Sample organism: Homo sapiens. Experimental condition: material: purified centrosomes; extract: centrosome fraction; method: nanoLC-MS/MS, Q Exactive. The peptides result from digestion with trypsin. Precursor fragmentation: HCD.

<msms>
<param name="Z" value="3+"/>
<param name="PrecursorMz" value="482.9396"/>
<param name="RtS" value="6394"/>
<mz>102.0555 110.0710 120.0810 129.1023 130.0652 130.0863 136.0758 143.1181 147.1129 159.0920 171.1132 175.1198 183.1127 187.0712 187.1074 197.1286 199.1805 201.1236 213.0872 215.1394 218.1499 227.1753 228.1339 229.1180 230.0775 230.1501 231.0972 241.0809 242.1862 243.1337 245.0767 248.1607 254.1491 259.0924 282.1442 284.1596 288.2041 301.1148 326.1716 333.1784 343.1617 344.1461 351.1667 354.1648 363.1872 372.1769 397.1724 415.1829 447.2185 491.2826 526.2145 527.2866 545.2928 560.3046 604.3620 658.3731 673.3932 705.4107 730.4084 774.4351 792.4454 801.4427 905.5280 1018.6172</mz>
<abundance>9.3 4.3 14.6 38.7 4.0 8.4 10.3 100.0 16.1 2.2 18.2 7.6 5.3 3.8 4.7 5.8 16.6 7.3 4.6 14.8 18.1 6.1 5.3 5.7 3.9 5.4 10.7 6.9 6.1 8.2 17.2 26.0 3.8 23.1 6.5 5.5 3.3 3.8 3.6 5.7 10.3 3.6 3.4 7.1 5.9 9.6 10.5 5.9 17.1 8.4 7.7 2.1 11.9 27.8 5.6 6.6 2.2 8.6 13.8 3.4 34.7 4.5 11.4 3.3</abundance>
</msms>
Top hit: GLEELISTLKDTK
How sure: 99%
Monoisotopic mass: 1445.7977 Da
Explained intensity: 47%
Bonds covered: 10 of 12
Fragment matches:
y1	147.1129
y2	248.1607
y3	363.1872
y4	491.2826
y5	604.3620
y6	705.4107
y7	792.4454
y8	905.5280
y9	1018.6172
b2	171.1132
y1-H2O	129.1023
y1-NH3	130.0863
y2-H2O	230.1501
y7-H2O	774.4351
b3-H2O	282.1442
a2	143.1181
int LEE-H2O	354.1648
int LEE	372.1769
imm(E)	102.0555
Probably co-isolated: EGLDEVAGIINDAK, charge 3, m/z 481.92; its peaks: b2 187.0712, y2 218.1499, y3 333.1784, b4 415.1829, y4 447.2185, y5 560.3046, y7 730.4084, y8 801.4427